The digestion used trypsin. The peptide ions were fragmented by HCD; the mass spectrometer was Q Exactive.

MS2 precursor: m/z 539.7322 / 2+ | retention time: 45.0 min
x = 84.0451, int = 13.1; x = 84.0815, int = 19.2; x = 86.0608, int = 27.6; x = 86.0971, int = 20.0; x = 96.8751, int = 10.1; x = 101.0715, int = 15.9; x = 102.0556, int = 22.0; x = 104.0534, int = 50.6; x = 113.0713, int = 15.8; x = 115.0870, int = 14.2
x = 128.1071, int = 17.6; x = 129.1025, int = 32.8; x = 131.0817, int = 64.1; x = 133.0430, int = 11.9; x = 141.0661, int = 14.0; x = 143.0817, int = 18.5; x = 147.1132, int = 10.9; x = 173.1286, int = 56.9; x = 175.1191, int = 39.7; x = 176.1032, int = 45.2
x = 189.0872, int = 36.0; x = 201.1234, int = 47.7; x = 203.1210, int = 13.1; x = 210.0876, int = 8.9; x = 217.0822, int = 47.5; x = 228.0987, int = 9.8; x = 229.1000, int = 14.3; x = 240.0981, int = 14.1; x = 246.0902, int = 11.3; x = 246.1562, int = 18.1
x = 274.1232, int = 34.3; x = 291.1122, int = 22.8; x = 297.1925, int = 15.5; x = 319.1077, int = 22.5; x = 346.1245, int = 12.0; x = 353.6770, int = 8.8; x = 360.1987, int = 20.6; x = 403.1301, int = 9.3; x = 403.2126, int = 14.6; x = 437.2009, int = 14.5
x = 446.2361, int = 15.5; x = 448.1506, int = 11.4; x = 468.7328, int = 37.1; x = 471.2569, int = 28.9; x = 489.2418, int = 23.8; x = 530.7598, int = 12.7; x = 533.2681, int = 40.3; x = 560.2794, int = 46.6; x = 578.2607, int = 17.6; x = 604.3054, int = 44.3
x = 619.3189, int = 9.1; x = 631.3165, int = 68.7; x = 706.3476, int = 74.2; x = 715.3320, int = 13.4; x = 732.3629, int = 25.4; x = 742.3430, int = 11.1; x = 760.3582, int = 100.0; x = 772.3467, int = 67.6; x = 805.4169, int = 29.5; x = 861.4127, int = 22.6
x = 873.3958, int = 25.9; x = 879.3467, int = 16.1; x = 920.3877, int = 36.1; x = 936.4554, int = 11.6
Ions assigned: 175.1191 y1 +R, 360.1987 y3 +AN, 489.2418 y4 +E, 560.2794 y5 +A, 631.3165 y6 +A, 760.3582 y7 +E, 920.3877 y8 +C[Carbamidomethyl], 319.1077 b2 +[Carbamidomethyl]-TC[Carbamidomethyl], 448.1506 b3 +E, 742.3430 y7-H2O, 131.0817 a1, 291.1122 a2, 84.0451 imm E-H2O, 102.0556 imm E, 133.0430 imm C(cam)
Peptide call: [Carbamidomethyl]-TC[Carbamidomethyl]EAAEANR
Probability: 0.80
Other candidates: something unlisted [0.20]
Observed mass: 1077.450 Da